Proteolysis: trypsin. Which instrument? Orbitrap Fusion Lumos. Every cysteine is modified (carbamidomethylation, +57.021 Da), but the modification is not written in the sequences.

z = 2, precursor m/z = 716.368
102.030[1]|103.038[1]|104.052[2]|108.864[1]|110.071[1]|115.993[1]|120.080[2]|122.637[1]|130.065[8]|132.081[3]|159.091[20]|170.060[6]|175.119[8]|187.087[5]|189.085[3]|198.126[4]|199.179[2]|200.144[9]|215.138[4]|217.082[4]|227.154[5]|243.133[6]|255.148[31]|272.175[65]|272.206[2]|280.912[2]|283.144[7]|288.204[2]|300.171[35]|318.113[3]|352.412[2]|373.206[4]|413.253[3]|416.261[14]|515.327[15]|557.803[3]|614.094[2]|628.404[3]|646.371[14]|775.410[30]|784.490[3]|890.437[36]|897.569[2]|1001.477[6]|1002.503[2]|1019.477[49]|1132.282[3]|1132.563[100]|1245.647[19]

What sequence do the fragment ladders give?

The precursor's neutral mass is 1430.721 Da, given m/z 716.368 and charge 2+.

y series, reading in from the C-terminus, initial value water plus a proton (19.018):
y1 175.119: +156.101 = R
y2 288.204: +113.085 = L/I
y? 416.261: +128.057 = a gap, perhaps Q, or A + G
y? 515.327: +99.066 = V
y? 646.371: +131.044 = M
y? 775.410: +129.039 = E
y? 890.437: +115.027 = D
y? 1019.477: +129.040 = E
y? 1132.563: +113.086 = L/I
y? 1245.647: +113.084 = L/I
Intact peptide (MH+) less the final y ion: 186.08 = W

The b ladder begins at 1.007 (a proton) and is read from the N-terminus:
b2 300.171: +299.164 = a gap, perhaps L/I + W
b3 413.253: +113.082 = L/I

Result: WLLEDEMV{128.057}LR, incomplete where a mass is shown. Mass does not tell L from I, so L stands for either.

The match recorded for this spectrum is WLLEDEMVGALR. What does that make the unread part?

The gap of 128.057 is GA, calculated 128.059.
Peptide mass: 1430.723 Da (calculated).

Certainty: very high, 99%
Explained peaks: 175.12 is y1 | 288.20 is y2 | 416.26 is y4 | 515.33 is y5 | 646.37 is y6 | 775.41 is y7 | 890.44 is y8 | 1019.48 is y9 | 1132.56 is y10 | 1245.65 is y11 | 300.17 is b2 | 413.25 is b3 | 1001.48 is y9-H2O | 272.18 is a2 | 215.14 is int LE-CO | 243.13 is int LE | 104.05 is Imm-M | 159.09 is Imm-W